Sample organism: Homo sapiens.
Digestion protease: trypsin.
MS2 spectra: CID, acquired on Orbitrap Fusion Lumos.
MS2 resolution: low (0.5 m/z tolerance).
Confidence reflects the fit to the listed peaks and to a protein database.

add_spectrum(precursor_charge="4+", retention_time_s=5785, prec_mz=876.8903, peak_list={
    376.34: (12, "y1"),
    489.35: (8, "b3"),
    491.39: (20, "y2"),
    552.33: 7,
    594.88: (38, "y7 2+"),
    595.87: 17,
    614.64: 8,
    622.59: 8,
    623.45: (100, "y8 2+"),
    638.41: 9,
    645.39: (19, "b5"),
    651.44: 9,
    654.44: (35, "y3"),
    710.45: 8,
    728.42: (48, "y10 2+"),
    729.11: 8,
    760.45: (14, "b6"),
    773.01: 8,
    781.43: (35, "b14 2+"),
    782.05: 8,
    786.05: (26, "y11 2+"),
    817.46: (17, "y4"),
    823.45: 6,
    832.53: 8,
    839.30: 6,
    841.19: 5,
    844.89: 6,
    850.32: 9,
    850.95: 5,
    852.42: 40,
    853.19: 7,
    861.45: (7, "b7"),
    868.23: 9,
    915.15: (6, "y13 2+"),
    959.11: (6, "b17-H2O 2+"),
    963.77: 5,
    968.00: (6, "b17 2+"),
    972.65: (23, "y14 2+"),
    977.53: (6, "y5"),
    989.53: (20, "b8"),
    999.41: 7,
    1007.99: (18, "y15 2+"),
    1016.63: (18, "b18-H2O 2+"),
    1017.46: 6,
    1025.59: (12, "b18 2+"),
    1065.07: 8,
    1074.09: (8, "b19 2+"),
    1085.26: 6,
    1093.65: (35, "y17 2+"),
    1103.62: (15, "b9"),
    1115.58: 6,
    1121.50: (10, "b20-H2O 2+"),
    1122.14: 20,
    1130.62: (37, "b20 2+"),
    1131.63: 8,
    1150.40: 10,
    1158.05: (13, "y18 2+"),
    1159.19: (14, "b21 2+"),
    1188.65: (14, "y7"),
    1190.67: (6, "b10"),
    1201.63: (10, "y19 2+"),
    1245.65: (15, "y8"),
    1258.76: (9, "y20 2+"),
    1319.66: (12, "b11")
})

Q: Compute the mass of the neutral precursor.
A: The calculation (m/z − 1.00728) × 4 returns 3503.532 Da.

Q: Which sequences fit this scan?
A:
- (tmt)-GDSGVDTQNSEGNADEEDPLGPNC(cam)YYDK(tmt), 99%

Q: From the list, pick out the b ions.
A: b3, b5, b6, b7, b8, b9, b10, b11, b14, b17, b18, b19, b20 and b21.

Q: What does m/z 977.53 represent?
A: The peak at m/z 977.53 is assigned to y5, which represents the last 5 residues (CYYDK), charge 1+.

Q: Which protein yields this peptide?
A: Protein LSM14 homolog A (LSM14A, Q8ND56), residues 338 to 365.